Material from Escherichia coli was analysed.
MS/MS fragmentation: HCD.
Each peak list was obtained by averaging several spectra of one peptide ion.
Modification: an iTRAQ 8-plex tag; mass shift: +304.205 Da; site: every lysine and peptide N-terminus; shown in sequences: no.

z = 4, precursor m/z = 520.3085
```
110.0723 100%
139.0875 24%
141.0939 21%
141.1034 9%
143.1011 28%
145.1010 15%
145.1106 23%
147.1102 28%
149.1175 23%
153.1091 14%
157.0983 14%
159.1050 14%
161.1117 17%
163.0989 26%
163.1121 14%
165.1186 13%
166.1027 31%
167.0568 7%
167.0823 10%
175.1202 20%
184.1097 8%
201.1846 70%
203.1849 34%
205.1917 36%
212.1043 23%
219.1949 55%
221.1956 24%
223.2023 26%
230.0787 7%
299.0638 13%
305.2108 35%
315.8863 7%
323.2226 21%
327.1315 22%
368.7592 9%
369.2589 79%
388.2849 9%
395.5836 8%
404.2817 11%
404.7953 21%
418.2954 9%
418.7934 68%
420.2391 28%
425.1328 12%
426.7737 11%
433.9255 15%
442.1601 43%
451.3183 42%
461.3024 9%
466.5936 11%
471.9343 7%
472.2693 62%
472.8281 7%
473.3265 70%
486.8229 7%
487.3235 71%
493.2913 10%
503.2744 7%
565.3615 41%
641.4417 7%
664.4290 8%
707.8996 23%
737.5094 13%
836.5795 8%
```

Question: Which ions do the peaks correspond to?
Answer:
y1 +K: 451.3183
y2 +N: 565.3615
y3 +V: 664.4290
b1 +K: 737.5094
b1^2+: 369.2589
b2 +V: 836.5795
b2^2+: 418.7934
b3^2+ +H: 487.3235
b5^3+ +PN: 395.5836
b6^3+ +D: 433.9255
b7^2+ +D: 707.8996
b7^3+: 472.2693
int. PND: 327.1315
int. PNDD: 442.1601
imm. H: 110.0723
whole tag: 305.2108

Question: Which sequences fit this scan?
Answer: KVHPNDDVNK, firm